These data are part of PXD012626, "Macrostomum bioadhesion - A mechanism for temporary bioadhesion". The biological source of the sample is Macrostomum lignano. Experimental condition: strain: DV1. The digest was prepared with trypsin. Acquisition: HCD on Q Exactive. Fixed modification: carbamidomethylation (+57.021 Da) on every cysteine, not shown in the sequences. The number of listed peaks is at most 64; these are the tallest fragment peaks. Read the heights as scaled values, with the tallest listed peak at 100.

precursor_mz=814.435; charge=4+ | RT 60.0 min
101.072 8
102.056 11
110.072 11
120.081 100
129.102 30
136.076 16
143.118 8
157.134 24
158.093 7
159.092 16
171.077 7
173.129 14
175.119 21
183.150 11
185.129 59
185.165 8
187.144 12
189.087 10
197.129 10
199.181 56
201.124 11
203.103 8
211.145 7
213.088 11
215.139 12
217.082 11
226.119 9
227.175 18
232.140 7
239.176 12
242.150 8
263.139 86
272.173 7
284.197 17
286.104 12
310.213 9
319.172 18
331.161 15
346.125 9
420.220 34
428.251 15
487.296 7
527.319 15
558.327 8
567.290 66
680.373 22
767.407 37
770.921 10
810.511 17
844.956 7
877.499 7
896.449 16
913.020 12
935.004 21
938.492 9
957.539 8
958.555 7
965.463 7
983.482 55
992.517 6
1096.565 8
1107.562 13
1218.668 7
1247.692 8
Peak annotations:
y1 +R: 175.119
y2 +G: 232.140
y3 +S: 319.172
y4 +T: 420.220
y5 +F: 567.290
y6 +L: 680.373
y7 +S: 767.407
y8 +E: 896.449
y9 +S: 983.482
y10 +I: 1096.565
b2 +LA: 185.129
b3 +V: 284.197
b8: 810.511
y1-NH3: 158.093
y9-H2O: 965.463
a2: 157.134
internal-ST-H2O: 171.077
internal-IS-CO: 173.129
internal-PI-CO: 183.150
internal-TI-CO: 187.144
internal-ST: 189.087
internal-VP: 197.129
internal-IS: 201.124
internal-TT: 203.103
internal-PI: 211.145
internal-TI: 215.139
internal-SE: 217.082
internal-VPI: 310.213
internal-PTTK: 428.251
internal-PTTKV: 527.319
imm. E: 102.056
imm. F: 120.081
Possible peptides:
* LAVPTTKVPIVKFENDAFSTISESLFTSGR [very likely, 90%]
Molecular formula: C148H236N36O46
Calculated mass: 3253.7234 Da
Share of listed intensity explained: 59%
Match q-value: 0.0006